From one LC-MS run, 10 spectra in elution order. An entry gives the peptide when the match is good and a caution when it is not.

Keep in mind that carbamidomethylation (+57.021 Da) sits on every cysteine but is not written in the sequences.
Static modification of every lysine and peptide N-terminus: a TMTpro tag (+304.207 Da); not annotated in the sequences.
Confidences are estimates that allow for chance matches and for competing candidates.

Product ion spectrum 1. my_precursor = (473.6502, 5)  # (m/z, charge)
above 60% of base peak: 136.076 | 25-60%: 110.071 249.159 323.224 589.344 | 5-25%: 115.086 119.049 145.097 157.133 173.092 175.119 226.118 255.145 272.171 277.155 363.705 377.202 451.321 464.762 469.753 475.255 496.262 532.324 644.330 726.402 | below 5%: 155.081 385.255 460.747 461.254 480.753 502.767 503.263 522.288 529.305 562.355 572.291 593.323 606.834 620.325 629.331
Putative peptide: YLATASTM(ox)DHARHGFLPR, probability 90%
Modifications: oxidation on M8; Monoisotopic mass: 2363.2129 Da; Precursor mass error: +0.7 ppm; Backbone bonds with an ion: 6 of 17; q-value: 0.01
Interpreted peaks:
Imm-Y 136.076
Imm-H 110.071
y5 589.344
y6++ 363.705
y6 726.402
y2 272.171
int AT-CO 145.097
y4 532.324
int AT 173.092
y2-NH3 255.145
y1 175.119
int AT-H2O 155.081
y3 385.255

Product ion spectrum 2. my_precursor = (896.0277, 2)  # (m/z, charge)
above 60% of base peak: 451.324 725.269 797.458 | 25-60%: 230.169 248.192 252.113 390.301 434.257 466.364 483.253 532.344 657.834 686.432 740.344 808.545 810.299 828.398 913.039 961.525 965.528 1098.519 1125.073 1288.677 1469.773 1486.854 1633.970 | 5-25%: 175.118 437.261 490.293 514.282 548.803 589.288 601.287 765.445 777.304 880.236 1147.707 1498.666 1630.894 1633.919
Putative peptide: LNHQGELMLK, probability 90%
Modifications: only the fixed ones; Monoisotopic mass: 1790.0370 Da; Precursor mass error: +2.2 ppm; Backbone bonds with an ion: 4 of 9; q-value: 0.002
Interpreted peaks:
y1 451.324
b4 797.458
b2 532.344
a1 390.301
b6-H2O++ 483.253
b6-H2O 965.528
b7++ 548.803

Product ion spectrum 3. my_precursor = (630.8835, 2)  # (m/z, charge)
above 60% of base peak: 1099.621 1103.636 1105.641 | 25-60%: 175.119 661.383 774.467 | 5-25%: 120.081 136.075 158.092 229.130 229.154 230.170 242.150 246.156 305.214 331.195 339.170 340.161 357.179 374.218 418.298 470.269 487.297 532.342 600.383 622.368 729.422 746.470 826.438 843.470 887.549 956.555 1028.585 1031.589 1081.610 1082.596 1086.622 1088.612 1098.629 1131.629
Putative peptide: LNEILQAR, probability 99%
Modifications: only the fixed ones; Monoisotopic mass: 1259.7522 Da; Precursor mass error: +0.2 ppm; Backbone bonds with an ion: 7 of 7; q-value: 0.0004
Interpreted peaks:
y1 175.119
b3 661.383
b4 774.467
y5 600.383
int NEI 357.179
b1 418.298
y7 843.470
b5 887.549
y4 487.297
y1-NH3 158.092
b2 532.342
y7-NH3 826.438
y2-NH3 229.130
cleaved tag 305.214
y4-NH3 470.269
y6 729.422
y2 246.156
p-NH3++ 622.368
y3 374.218
a4 746.470

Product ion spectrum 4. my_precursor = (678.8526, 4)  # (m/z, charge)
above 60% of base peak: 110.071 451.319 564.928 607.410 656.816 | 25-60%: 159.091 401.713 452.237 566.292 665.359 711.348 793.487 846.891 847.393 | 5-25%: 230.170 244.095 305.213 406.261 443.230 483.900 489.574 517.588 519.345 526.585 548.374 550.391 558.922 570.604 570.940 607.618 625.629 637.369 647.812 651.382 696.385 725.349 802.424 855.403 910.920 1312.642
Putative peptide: TCVHTFFDHQDQVWGVK, probability 99%
Modifications: only the fixed ones; Monoisotopic mass: 2711.3775 Da; Precursor mass error: +1.4 ppm; Backbone bonds with an ion: 14 of 16; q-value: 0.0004
Interpreted peaks:
y3 607.410
y1 451.319
Imm-H 110.071
b11+++ 564.928
b8++ 656.816
y4 793.487
Imm-W 159.091
b3 665.359
b2 566.292
b11++ isotope 847.393
b4++ 401.713
b5++ 452.237
b11++ 846.891
b10+++ 526.585
b9++ 725.349
y2 550.391
b12++ 910.920
b1 406.261
int QD 244.095
b8-H2O++ 647.812
b4 802.424
cleaved tag 305.213
b12+++ 607.618
b9+++ 483.900
b8 1312.642
b5-H2O++ 443.230
a3 637.369

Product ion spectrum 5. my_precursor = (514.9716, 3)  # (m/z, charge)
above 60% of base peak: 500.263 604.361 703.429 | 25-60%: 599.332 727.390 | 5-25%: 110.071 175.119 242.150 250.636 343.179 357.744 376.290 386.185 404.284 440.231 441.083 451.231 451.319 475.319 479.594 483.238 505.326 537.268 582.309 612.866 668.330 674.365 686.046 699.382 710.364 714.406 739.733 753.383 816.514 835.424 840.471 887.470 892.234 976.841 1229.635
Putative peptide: VAEVLQVPPMR, probability 99%
Modifications: only the fixed ones; Monoisotopic mass: 1541.8924 Da; Precursor mass error: +0.4 ppm; Backbone bonds with an ion: 8 of 10; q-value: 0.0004
Interpreted peaks:
b3 604.361
y4 500.263
b4 703.429
y6 727.390
y5 599.332
y4-NH3 483.238
b2 475.319
b5 816.514
b1 404.284
y6-NH3 710.364
int LQ 242.150
y1 175.119
y3-NH3 386.185
y5-NH3 582.309
y7 840.471
y4++ 250.636
a1 376.290

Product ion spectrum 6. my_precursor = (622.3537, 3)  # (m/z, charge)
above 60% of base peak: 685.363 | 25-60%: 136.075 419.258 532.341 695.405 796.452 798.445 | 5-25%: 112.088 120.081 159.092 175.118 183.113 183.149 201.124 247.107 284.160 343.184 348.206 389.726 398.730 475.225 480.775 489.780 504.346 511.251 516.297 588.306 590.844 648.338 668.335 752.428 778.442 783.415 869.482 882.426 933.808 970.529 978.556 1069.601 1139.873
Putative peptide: NIYTVTALPIGNER, probability 99%
Modifications: only the fixed ones; Monoisotopic mass: 1864.0379 Da; Precursor mass error: +0.7 ppm; Backbone bonds with an ion: 11 of 13; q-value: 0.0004
Interpreted peaks:
y6 685.363
b2 532.341
Imm-Y 136.075
b3 695.405
y7 798.445
b4 796.452
b1 419.258
y4 475.225
b4-H2O 778.442
y6++ 343.184
y8 869.482
a2 504.346
y9 970.529
y1 175.118
int TV 201.124
y6-NH3 668.335
y5 588.306
b6-H2O 978.556
int TV-H2O 183.113
y10 1069.601
Imm-R-NH3 112.088
int PIGNE 511.251

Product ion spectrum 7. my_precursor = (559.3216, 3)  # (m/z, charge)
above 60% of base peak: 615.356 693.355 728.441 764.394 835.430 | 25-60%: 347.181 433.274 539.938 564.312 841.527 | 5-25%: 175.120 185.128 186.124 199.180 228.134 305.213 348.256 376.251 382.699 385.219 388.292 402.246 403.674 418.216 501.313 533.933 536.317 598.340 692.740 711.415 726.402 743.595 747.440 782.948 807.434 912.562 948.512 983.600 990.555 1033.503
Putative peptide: AGMEAALLNVNLR, probability 99%
Modifications: only the fixed ones; Monoisotopic mass: 1674.9412 Da; Precursor mass error: +1.1 ppm; Backbone bonds with an ion: 11 of 12; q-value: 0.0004
Interpreted peaks:
b4 693.355
y5 615.356
y6 728.441
b6 835.430
b5 764.394
b3 564.312
b2 433.274
y7 841.527
y1 175.120
b1 376.251
cleaved tag 305.213
a3 536.317
y4 501.313
y6-NH3 711.415
a1 348.256
y3-NH3 385.219
y8 912.562
y3 402.246
int LN 228.134
y9 983.600
int AL 185.128
a6 807.434
b7 948.512

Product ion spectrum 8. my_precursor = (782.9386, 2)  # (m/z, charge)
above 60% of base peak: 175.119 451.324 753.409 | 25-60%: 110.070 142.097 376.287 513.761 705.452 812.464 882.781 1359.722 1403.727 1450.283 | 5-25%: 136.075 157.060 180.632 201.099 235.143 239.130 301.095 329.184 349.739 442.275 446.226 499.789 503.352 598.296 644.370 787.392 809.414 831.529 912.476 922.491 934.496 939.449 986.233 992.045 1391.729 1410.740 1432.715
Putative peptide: VAYDLVYYVR, probability 60%; alternatively none of these, probability 40%
Interpreted peaks:
y1 175.119
b4 753.409
y6 812.464
a1 376.287
Imm-Y 136.075

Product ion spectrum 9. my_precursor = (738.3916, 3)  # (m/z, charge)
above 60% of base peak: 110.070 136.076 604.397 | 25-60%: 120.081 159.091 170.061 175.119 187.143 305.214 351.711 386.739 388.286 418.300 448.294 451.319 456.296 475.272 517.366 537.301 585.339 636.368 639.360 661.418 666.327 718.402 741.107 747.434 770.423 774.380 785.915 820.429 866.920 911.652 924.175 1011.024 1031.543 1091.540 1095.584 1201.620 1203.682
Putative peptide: LVSWYTLM(ox)EGQEPIAR, probability 90%
Modifications: oxidation on M8; Monoisotopic mass: 2212.1523 Da; Precursor mass error: +0.3 ppm; Backbone bonds with an ion: 7 of 15; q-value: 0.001
Interpreted peaks:
Imm-Y 136.076
b3 604.397
y4 456.296
b2 517.366
y7 770.423
y10-CH4SO 1095.584
Imm-W 159.091
b1 418.300
y1 175.119
cleaved tag 305.214
y5 585.339

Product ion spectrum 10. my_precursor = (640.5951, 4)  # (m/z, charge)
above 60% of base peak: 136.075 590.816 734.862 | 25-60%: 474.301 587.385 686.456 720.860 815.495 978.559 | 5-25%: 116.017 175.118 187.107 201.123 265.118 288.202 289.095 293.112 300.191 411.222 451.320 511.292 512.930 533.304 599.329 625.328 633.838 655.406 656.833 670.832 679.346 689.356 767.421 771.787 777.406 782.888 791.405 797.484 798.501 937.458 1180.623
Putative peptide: DRFQLTDCQIYEVLSVIR, probability 99%
Modifications: only the fixed ones; Monoisotopic mass: 2558.3487 Da; Precursor mass error: +1.0 ppm; Backbone bonds with an ion: 11 of 17; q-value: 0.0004
Interpreted peaks:
b9++ 734.862
b7++ 590.816
Imm-Y 136.075
y8 978.559
y7 815.495
y5 587.385
y4 474.301
y6 686.456
b10++ 791.405
b8++ 670.832
y1 175.118
b12++ 937.458
b6++ 533.304
int YE 293.112
b10-NH3++ 782.888
int YE-CO 265.118
b7 1180.623
int CQ 289.095
int LS 201.123
y2 288.202
int VLS 300.191
int SV 187.107
y7-H2O 797.484

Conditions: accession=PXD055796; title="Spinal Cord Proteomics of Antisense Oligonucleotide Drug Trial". Organism(s): Homo sapiens. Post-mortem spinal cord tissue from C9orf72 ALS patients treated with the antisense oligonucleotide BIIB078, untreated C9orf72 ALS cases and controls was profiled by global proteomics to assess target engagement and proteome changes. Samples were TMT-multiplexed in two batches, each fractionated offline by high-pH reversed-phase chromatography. The sample: run type: fraction series; material: spinal cord tissue; extract: high-pH reversed-phase peptide fraction; fraction: 05. Proteolysis: trypsin. For these measurements the instrument was Orbitrap Astral and fragmentation was done by HCD.